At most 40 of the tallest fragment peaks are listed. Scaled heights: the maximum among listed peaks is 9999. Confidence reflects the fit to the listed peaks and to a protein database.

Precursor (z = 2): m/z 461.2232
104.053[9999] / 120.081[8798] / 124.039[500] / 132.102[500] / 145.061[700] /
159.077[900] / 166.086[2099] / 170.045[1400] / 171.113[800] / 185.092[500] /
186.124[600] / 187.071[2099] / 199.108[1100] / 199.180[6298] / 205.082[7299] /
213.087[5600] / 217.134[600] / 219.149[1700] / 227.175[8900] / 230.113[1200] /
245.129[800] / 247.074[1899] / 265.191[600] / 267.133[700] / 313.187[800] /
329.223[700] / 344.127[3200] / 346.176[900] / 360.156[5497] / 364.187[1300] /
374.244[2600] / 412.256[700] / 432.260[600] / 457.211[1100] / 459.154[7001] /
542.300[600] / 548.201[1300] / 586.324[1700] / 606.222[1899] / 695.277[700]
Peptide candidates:
1. LLFPDMDA 0.95
PTMs: none | Elemental formula: C42H64N8O13S | Monoisotopic mass: 920.4314 Da | Precursor error: +0.5 ppm | Backbone bonds with an ion: 4 of 7 | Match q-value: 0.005 | Residues the ladder does not order: P4-D5, D7-A8
Fragment matches: 205.082 is y2; 548.201 is y5; 695.277 is y6; 227.175 is b2; 374.244 is b3; 586.324 is b5; 187.071 is y2-H2O; 199.180 is a2; 185.092 is PD-CO internal; 213.087 is PD internal; 217.134 is FP-CO internal; 245.129 is FP internal; 247.074 is DM internal; 344.127 is PDM internal; 360.156 is FPD internal; 459.154 is PDMD internal; 104.053 is immonium M; 120.081 is immonium F

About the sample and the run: Species: Mus musculus. Digested with trypsin. Instrument for these spectra: Q Exactive.